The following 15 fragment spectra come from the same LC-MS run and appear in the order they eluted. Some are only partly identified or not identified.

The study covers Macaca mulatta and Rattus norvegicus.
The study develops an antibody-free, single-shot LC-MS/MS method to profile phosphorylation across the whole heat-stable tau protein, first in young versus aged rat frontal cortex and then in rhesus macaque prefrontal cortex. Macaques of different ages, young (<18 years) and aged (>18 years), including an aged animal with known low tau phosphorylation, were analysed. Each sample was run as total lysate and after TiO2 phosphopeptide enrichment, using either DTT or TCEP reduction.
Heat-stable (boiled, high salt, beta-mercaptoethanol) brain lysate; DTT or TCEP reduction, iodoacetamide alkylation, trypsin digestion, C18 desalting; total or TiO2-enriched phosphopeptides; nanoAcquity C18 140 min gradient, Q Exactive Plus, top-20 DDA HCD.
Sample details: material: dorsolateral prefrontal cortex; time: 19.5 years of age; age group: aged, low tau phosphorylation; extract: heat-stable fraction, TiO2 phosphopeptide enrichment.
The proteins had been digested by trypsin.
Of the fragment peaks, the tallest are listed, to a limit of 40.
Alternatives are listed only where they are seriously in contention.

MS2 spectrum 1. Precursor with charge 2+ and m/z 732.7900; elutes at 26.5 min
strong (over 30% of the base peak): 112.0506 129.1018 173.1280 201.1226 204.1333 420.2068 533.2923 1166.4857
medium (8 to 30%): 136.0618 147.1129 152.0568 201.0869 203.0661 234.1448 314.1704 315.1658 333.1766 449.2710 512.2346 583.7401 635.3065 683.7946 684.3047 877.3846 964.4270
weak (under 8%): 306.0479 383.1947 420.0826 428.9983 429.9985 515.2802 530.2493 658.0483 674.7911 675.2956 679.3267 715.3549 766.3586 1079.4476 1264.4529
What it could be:
1. SLSDS(+79.97)ESDDSKSK	90%
2. SLSDSES(+79.97)DDSKSK	5%
Peak annotations under the best match: y1-H2O 129.1018 | y1 147.1129 | a2 173.1280 | b2 201.1226 | y2 234.1448 | y4 449.2710 | y11-H3PO4++ 583.7401 | y6 679.3267 | p-H3PO4++ 683.7946 | y7 766.3586 | y8-H2O 877.3846 | y9-H3PO4 964.4270 | y10-H3PO4 1079.4476 | y11-H3PO4 1166.4857 | y11 1264.4529

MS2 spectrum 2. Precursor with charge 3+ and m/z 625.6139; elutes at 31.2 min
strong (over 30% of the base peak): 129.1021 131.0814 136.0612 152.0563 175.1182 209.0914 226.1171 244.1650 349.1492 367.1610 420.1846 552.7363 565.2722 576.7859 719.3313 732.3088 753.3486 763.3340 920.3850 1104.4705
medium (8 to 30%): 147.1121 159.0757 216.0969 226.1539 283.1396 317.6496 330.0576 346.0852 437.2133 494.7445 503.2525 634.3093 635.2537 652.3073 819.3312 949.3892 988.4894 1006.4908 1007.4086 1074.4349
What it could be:
1. QPASAQSTPSTSPHSS(+79.97)PK	85%
2. QPASAQSTPSTSPHS(+79.97)SPK	15%
Peak annotations under the best match: y1-H2O 129.1021 | int(AS-CO) 131.0814 | y1 147.1121 | int(AS) 159.0757 | b2-NH3 209.0914 | int(QS) 216.0969 | b2 226.1171 | y2-H2O 226.1539 | y2 244.1650 | b4-NH3 367.1610 | b5-H2O 437.2133 | y10++ 552.7363 | b6-H2O 565.2722 | y5 635.2537 | b7-H2O 652.3073 | y6 732.3088 | b8-H2O 753.3486 | y7 819.3312 | y8 920.3850 | y10-H3PO4 1006.4908 | y9 1007.4086 | y10 1104.4705

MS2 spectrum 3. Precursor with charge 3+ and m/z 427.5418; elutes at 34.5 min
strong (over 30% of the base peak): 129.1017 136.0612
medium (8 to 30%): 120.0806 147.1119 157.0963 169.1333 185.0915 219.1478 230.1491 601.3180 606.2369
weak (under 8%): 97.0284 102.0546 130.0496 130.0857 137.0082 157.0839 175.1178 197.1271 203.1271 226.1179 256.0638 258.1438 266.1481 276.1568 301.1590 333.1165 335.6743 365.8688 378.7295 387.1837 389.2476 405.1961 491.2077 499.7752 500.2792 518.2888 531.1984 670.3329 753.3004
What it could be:
1. SPVTKS(+79.97)PVEEK	98%
Peak annotations: imm E 102.0546 | y1-H2O 129.1017 | y1-NH3 130.0857 | y1 147.1119 | a2 157.0963 | b2 185.0915 | y2-H2O 258.1438 | b3-H2O 266.1481 | y2 276.1568 | y5++ 301.1590 | y6-H3PO4++ 335.6743 | y3-H2O 387.1837 | y3 405.1961 | y9-H3PO4++ 499.7752 | y5 601.3180 | y6-H3PO4 670.3329

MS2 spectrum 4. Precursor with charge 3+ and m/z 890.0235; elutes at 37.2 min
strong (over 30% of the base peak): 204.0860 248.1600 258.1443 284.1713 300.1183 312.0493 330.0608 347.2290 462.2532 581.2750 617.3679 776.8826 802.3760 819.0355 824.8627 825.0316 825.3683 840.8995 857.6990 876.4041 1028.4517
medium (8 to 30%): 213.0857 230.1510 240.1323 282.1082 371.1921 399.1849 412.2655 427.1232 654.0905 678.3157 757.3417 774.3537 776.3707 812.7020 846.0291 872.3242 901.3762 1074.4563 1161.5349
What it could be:
1. ETSVS(+79.97)KEDTDHEEKTS(+79.97)NEDVTK	20%
2. ETSVSKEDT(+79.97)DHEEKTS(+79.97)NEDVTK	20%
3. ETS(+79.97)VSKEDTDHEEKTS(+79.97)NEDVTK	15%
4. ET(+79.97)SVSKEDTDHEEKTS(+79.97)NEDVTK	10%
Peak annotations under the best match: b2-H2O 213.0857 | y2-H2O 230.1510 | y2 248.1600 | b3-H2O 300.1183 | y3 347.2290 | b4-H2O 399.1849 | y4 462.2532 | y13-H3PO4++ 757.3417 | y7-H3PO4 774.3537 | y7 872.3242 | b10-H3PO4 1074.4563

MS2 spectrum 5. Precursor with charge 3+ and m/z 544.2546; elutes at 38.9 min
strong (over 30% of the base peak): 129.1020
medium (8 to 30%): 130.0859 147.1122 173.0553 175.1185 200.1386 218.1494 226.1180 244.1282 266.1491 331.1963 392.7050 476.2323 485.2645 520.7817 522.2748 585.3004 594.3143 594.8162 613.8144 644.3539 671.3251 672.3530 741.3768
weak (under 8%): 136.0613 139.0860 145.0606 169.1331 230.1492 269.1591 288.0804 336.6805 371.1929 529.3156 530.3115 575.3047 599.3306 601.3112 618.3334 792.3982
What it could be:
1. AKS(+79.97)PVTKS(+79.97)PVEEAK	90%
2. AKSPVT(+79.97)KS(+79.97)PVEEAK	5%
Peak annotations under the best match: y1-H2O 129.1020 | y1-NH3 130.0859 | y1 147.1122 | b2 200.1386 | y2 218.1494 | b3-H3PO4 269.1591 | y6++ 336.6805 | y7-H3PO4++ 371.1929 | y4 476.2323 | y5 575.3047 | y6 672.3530 | y7-H3PO4 741.3768 | b7 792.3982

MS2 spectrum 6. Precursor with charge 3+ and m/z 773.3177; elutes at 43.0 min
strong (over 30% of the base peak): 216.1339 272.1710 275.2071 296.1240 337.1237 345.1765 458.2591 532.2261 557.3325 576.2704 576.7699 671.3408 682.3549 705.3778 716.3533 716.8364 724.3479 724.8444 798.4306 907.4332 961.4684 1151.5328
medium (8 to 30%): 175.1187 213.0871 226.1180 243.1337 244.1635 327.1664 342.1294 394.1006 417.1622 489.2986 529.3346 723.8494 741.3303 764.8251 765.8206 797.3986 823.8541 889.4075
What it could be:
1. SKELVSSSS(+79.97)S(+79.97)GSDSDSEVDKK	10%
2. SKELVS(+79.97)S(+79.97)SSSGSDSDSEVDKK	5%
3. SKELVSSSSS(+79.97)GS(+79.97)DSDSEVDKK	5%
4. SKELVSSS(+79.97)S(+79.97)SGSDSDSEVDKK	5%
Peak annotations under the best match: b2 216.1339 | y2 275.2071 | b3-H2O 327.1664 | b3 345.1765 | b4 458.2591 | y4 489.2986 | a5 529.3346 | b5 557.3325 | y6 705.3778 | y8 907.4332

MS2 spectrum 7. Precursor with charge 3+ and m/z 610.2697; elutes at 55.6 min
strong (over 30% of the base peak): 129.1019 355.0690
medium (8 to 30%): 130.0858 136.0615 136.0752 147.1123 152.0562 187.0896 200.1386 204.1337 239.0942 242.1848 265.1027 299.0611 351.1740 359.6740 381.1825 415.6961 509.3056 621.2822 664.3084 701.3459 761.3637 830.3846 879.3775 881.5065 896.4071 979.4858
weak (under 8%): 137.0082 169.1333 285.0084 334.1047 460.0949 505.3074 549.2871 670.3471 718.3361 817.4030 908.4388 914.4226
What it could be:
1. FSKEEPVSS(+79.97)GPEEAAGK	45%
2. FSKEEPVS(+79.97)SGPEEAAGK	40%
Peak annotations under the best match: y1-H2O 129.1019 | y1-NH3 130.0858 | y1 147.1123 | y2 204.1337 | y7++ 351.1740 | b6++ 359.6740 | b5 621.2822 | y7 701.3459 | b6 718.3361 | b7 817.4030 | y10-H3PO4 914.4226

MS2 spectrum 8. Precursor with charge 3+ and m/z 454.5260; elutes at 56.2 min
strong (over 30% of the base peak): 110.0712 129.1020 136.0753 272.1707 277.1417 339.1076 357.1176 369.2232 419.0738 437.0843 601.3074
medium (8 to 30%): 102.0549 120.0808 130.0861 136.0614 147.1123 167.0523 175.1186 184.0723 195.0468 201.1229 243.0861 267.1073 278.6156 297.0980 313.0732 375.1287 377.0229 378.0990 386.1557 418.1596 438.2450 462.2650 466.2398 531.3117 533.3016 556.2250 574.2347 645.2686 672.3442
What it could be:
1. EHHTSAYS(+79.97)PPR	99%
Peak annotations: a1 102.0549 | imm H 110.0712 | imm Y 136.0753 | y1 175.1186 | b2 267.1073 | y2 272.1707 | y3 369.2232 | b3-H2O 386.1557 | y4-H3PO4 438.2450 | b5-H2O 574.2347 | y5-H3PO4 601.3074 | b6-H2O 645.2686 | y6-H3PO4 672.3442

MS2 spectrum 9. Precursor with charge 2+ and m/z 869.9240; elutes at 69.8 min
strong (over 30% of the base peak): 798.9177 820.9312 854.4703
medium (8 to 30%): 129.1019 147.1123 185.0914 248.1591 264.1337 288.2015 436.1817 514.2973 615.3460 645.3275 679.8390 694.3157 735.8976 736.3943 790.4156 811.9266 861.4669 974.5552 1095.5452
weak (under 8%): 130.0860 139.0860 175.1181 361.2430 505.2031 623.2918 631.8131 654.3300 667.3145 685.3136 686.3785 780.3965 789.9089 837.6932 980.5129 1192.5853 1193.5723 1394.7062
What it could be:
1. TS(+79.97)PGRADLPGSSATLTK	65%
2. T(+79.97)SPGRADLPGSSATLTK	25%
Peak annotations under the best match: y1-H2O 129.1019 | y1-NH3 130.0860 | y1 147.1123 | y2 248.1591 | y3 361.2430 | b7-H3PO4 667.3145 | y15++ 735.8976 | y15++ iso1 736.3943 | b8-H3PO4 780.3965 | p-H3PO4++ 820.9312 | y9 861.4669 | y10 974.5552

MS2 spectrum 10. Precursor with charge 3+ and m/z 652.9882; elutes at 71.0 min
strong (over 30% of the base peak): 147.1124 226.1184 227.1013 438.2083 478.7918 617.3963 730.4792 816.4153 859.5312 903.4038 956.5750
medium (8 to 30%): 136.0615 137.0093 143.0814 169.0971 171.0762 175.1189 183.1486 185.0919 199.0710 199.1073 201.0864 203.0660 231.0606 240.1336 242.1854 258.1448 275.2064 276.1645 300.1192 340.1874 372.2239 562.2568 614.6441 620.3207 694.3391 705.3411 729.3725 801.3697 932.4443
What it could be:
1. KVSSSSES(+79.97)EPELTQLKK	80%
2. KVSSSS(+79.97)ESEPELTQLKK	10%
3. KVSSS(+79.97)SESEPELTQLKK	5%
Peak annotations under the best match: y1 147.1124 | int(EP-CO) 199.1073 | int(EP) 227.1013 | int(LK) 242.1854 | y2 275.2064 | int(PEL) 340.1874 | y8++ 478.7918 | y5 617.3963 | b7 705.3411 | y13-H3PO4++ 729.3725 | y6 730.4792 | y15-H3PO4++ 816.4153 | y7 859.5312 | b9-H3PO4 903.4038 | y8 956.5750

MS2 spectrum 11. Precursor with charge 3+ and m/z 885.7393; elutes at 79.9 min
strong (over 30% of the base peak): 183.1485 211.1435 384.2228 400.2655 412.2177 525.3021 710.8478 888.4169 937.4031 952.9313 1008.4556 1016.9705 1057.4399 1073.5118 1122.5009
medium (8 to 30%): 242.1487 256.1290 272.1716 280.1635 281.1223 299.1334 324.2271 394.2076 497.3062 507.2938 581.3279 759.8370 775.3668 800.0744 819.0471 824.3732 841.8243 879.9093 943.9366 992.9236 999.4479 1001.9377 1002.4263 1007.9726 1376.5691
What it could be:
1. GGSPIIQEPEEPSEHREESS(+79.97)PRK	80%
Peak annotations: int(PI-CO) 183.1485 | int(PI) 211.1435 | int(IQ) 242.1487 | b4-H2O 281.1223 | b4 299.1334 | int(PII) 324.2271 | a5 384.2228 | b5-H2O 394.2076 | y3 400.2655 | b5 412.2177 | a6 497.3062 | b6-H2O 507.2938 | b6 525.3021 | int(PIIQE) 581.3279 | y12-H3PO4++ 710.8478 | y12++ 759.8370 | y13-H3PO4++ 775.3668 | y15-H3PO4++ 888.4169 | y15++ 937.4031 | y16-H3PO4++ 952.9313 | y16-H2O++ 992.9236 | y16++ 1001.9377 | y17-H3PO4++ 1016.9705 | y17-NH3++ 1057.4399 | y18-H3PO4++ 1073.5118 | y18++ 1122.5009

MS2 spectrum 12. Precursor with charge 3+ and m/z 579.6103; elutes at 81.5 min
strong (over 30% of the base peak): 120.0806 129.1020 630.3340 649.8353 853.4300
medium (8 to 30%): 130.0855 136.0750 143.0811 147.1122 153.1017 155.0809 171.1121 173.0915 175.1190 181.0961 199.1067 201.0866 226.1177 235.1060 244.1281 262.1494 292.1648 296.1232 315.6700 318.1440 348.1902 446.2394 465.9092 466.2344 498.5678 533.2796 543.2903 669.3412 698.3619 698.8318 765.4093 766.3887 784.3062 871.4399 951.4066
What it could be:
1. AATPPGYKPGS(+79.97)PPNFR	90%
Peak annotations: imm F 120.0806 | imm Y 136.0750 | b2 143.0811 | int(PG) 155.0809 | int(TP-CO) 171.1121 | int(AT) 173.0915 | y1 175.1190 | int(TP-H2O) 181.0961 | int(TP) 199.1067 | b3-H2O 226.1177 | b3 244.1281 | int(YK) 292.1648 | y5++ 315.6700 | int(PGY) 318.1440 | int(PGYK) 446.2394 | y13+++ 498.5678 | y4 533.2796 | int(PPGYK) 543.2903 | y5 630.3340 | y12-H3PO4++ 649.8353 | y13-H3PO4++ 698.3619 | y12++ 698.8318 | y8-H3PO4 853.4300 | y8 951.4066

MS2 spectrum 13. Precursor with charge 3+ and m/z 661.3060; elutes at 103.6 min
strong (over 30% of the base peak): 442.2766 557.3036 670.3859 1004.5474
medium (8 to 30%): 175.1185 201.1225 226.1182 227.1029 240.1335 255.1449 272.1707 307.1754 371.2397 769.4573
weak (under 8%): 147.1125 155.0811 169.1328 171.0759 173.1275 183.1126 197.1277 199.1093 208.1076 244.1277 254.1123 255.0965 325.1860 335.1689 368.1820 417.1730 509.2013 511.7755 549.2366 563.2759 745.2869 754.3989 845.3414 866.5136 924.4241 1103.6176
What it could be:
1. AGMSSNQSVSS(+79.97)PVLDAVPR	55%
2. AGMSSNQSVS(+79.97)SPVLDAVPR	30%
3. AGMSSNQS(+79.97)VSSPVLDAVPR	5%
Peak annotations under the best match: int(PV-CO) 169.1328 | y1 175.1185 | int(PV) 197.1277 | y2-NH3 255.1449 | y2 272.1707 | y3 371.2397 | int(SSNQ) 417.1730 | y4 442.2766 | y5 557.3036 | y6 670.3859 | b8-H2O 745.2869 | y7 769.4573 | b9-NH3 845.3414 | y8 866.5136

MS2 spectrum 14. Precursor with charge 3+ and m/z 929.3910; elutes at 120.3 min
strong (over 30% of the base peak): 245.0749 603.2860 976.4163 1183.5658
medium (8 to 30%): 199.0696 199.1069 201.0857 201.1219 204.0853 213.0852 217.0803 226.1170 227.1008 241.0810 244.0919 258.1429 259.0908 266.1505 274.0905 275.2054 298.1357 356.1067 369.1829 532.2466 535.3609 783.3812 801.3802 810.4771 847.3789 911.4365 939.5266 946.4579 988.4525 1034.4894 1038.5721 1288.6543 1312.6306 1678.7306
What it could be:
1. RPDYAPM(+15.99)ESS(+79.97)DEEDEEFQFIKK	55%
2. RPDYAPM(+15.99)ES(+79.97)SDEEDEEFQFIKK	35%
Peak annotations under the best match: y2 275.2054 | b3 369.1829 | b4 532.2466 | y4 535.3609 | b5 603.2860 | y6 810.4771 | b7 847.3789 | y7 939.5266 | b8 976.4163 | y10 1312.6306

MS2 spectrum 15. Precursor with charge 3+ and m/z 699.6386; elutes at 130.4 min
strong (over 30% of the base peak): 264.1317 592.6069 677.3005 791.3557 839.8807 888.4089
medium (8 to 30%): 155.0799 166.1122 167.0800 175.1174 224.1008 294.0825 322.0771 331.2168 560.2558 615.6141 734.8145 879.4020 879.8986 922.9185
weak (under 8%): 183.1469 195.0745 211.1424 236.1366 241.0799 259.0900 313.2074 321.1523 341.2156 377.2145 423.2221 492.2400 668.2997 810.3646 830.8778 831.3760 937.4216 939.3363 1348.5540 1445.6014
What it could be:
1. GPS(+79.97)PPLNGNILSC(+57.02)S(+79.97)PDRR	80%
2. GPS(+79.97)PPLNGNILS(+79.97)C(+57.02)SPDRR	10%
Peak annotations under the best match: b2 155.0799 | y2++ 166.1122 | y1 175.1174 | int(PL-CO) 183.1469 | int(PL) 211.1424 | b3-H3PO4 224.1008 | a3 294.0825 | y2-H2O 313.2074 | b4-H3PO4 321.1523 | b3 322.0771 | y2 331.2168 | int(NIL) 341.2156 | y15+++ 592.6069 | y12++ 734.8145 | y13++ 791.3557 | y14-H2O++ 830.8778 | y14-NH3++ 831.3760 | y14++ 839.8807 | y15-H2O++ 879.4020 | y15-NH3++ 879.8986 | y15++ 888.4089 | y16-H3PO4++ 922.9185 | y7-H2O 939.3363